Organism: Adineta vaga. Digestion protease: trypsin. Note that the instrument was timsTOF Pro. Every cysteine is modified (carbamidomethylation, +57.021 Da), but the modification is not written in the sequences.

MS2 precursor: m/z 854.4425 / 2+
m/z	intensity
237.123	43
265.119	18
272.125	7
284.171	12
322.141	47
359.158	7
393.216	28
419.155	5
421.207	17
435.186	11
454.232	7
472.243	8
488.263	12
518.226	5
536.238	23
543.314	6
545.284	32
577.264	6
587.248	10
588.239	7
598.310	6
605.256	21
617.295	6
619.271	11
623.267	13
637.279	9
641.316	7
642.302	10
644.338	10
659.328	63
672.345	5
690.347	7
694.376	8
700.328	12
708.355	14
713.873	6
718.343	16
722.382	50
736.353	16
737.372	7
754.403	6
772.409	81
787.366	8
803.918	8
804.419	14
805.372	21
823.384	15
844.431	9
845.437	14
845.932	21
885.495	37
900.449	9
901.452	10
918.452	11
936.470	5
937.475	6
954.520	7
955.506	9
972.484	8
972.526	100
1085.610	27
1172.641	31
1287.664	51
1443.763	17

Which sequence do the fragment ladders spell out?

A neutral mass of 1706.870 Da follows from the precursor at m/z 854.4425 with charge 2+.

Reading from the C-terminal end, the y series starts at water plus a proton (19.018):
y2 284.171: +265.153 = perhaps H + K (order unknown)
y4 488.263: +204.092 = perhaps F + G (order unknown)
y5 545.284: +57.021 = G
y6 659.328: +114.044 = N
y7 772.409: +113.081 = L/I
y8 885.495: +113.086 = L/I
y9 972.526: +87.031 = S
y10 1085.610: +113.084 = L/I
y11 1172.641: +87.031 = S
y12 1287.664: +115.023 = D
y(n) 1443.763: +156.099 = perhaps R, or G + V (order unknown)
From the last y ion to the intact peptide (MH+): 264.11 = perhaps T + Y (order unknown)

b series read N-terminus first; origin at a proton (1.007):
b2 265.119: +264.112 = perhaps T + Y (order unknown)
b3 322.141: +57.022 = G
b4 421.207: +99.066 = V
b5 536.238: +115.031 = D
b6 623.267: +87.029 = S
b7 736.353: +113.086 = L/I
b8 823.384: +87.031 = S
b9 936.470: +113.086 = L/I

These steps get as far as <264.112>GVDSLSLLNG<204.092><265.153>, leaving the gaps open. Any L could be I.

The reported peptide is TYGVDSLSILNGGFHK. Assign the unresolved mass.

264.112: TY, 264.111 by calculation
204.092: GF, 204.090 by calculation
265.153: HK, 265.154 by calculation
Its calculated mass is 1706.863 Da, and the precursor gives 1706.870.

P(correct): 0.99
Annotation:
- 284.171: y2
- 488.263: y4
- 545.284: y5
- 659.328: y6
- 772.409: y7
- 885.495: y8
- 972.526: y9
- 1085.610: y10
- 543.314: y10(2+)
- 1172.641: y11
- 1287.664: y12
- 644.338: y12(2+)
- 1443.763: y14
- 722.382: y14(2+)
- 803.918: y15(2+)
- 265.119: b2
- 322.141: b3
- 421.207: b4
- 536.238: b5
- 623.267: b6
- 736.353: b7
- 823.384: b8
- 936.470: b9
- 642.302: y6-17
- 954.520: y9-18
- 955.506: y9-17
- 713.873: y14-17(2+)
- 518.226: b5-18
- 605.256: b6-18
- 718.343: b7-18
- 805.372: b8-18
- 918.452: b9-18
- 237.123: a2
- 393.216: a4
- 708.355: a7
- 845.437: p-18(2+)
- 845.932: p-17(2+)
- 272.125: internal GVD
- 359.158: internal GVDS
- 435.186: internal YGVD
- 804.419: y15(2+)+i
- 937.475: b9+i